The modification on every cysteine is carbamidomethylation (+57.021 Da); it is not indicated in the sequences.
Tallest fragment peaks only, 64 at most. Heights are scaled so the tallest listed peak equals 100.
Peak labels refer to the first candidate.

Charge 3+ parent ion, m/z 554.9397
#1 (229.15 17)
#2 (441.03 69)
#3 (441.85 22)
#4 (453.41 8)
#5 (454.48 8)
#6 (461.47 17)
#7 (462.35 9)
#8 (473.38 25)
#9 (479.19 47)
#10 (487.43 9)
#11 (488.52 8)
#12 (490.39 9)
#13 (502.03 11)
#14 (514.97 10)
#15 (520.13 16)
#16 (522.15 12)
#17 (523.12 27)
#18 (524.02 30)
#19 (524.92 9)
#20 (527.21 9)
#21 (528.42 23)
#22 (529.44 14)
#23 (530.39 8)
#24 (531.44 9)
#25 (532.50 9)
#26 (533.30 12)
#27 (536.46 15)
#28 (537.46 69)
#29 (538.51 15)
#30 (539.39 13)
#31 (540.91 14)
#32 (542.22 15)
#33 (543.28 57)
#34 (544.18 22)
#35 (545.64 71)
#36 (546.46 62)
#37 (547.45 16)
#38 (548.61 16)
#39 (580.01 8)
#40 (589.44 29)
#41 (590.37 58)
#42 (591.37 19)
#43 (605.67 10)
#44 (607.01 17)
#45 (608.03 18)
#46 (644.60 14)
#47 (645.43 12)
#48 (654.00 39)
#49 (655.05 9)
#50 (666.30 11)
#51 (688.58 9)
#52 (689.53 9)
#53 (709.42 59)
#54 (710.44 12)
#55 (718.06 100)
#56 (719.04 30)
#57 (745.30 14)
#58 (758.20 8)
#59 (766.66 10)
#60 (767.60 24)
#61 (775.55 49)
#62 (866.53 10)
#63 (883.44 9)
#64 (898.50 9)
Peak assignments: 461.47 = y4, 590.37 = y5 +E, 689.53 = y6 +V, 524.02 = y9++ +KDN, 589.44 = y10++ +M, 654.00 = y11++ +E, 718.06 = y12++ +Q, 775.55 = y13++ +D, 229.15 = b2 +LD, 745.30 = b6, 537.46 = b9++ +DNV, 709.42 = b12++ +EQS, 591.37 = y5 iso1
First choice: LDQEMKDNVEQSVK (prob. 0.99)
Theoretical neutral mass: 1661.7931 Da | Precursor mass error: +2.5 ppm | Intensity explained: 36% | Bond coverage: 10 of 13

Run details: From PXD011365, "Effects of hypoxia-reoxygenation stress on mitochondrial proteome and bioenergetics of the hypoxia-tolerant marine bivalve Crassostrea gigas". Sample from Magallana gigas. Conditions of this sample: material: gill mitochondria; extract: phosphoprotein-enriched mitochondrial proteins. Digestion of the proteins employed trypsin. Low-resolution MS/MS; allow 0.5 m/z on fragment masses.